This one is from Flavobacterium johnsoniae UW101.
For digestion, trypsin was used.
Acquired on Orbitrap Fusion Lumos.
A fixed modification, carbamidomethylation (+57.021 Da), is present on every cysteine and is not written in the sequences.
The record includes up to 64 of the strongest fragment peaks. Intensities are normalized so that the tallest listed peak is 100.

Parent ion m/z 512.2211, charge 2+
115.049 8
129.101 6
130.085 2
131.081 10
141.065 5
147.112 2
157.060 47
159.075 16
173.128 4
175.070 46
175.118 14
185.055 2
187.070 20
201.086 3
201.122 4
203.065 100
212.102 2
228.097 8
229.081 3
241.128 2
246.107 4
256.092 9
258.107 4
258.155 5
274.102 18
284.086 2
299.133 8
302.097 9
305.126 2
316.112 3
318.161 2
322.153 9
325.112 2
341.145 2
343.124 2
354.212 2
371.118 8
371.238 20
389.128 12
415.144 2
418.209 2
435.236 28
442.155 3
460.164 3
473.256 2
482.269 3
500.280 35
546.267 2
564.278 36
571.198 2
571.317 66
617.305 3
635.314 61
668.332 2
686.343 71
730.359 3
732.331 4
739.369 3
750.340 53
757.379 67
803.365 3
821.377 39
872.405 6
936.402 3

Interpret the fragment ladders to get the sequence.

Precursor m/z 512.2211, charge 2+, neutral mass 1022.428 Da.

The y ions, taken from the C-terminus, build up from water plus a proton (19.018):
y1 175.118: +156.100 = R
y2 322.153: +147.035 = M(+15.99)
y3 435.236: +113.083 = L/I
y4 564.278: +129.042 = E
y5 635.314: +71.036 = A
y6 750.340: +115.026 = D
y7 821.377: +71.037 = A
y8 936.402: +115.025 = D
Step from the last y ion to MH+: 87.03 = S

b series from the N-terminal end, starting value H+ (1.007):
b2 203.065: +202.058 = a gap that fits A + M, or D + S (order open)
b3 274.102: +71.037 = A
b4 389.128: +115.026 = D
b5 460.164: +71.036 = A

With a calculated mass of 1022.434 Da, SDADAELM(+15.99)R is the matched peptide. The masses do not tell L from I, so that choice is not read from the ladders.

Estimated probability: 0.99
Fragment ions:
175.118: y1
322.153: y2
435.236: y3
564.278: y4
635.314: y5
318.161: y5++
750.340: y6
821.377: y7
936.402: y8
203.065: b2
274.102: b3
389.128: b4
460.164: b5
258.155: y2-CH4SO
305.126: y2-NH3
371.238: y3-CH4SO
418.209: y3-NH3
500.280: y4-CH4SO
546.267: y4-H2O
571.317: y5-CH4SO
617.305: y5-H2O
686.343: y6-CH4SO
732.331: y6-H2O
757.379: y7-CH4SO
803.365: y7-H2O
872.405: y8-CH4SO
185.055: b2-H2O
256.092: b3-H2O
371.118: b4-H2O
442.155: b5-H2O
571.198: b6-H2O
175.070: a2
246.107: a3
159.075: internal DA-CO
187.070: internal DA
201.086: internal AE
258.107: internal ADA
302.097: internal DAD
316.112: internal DAE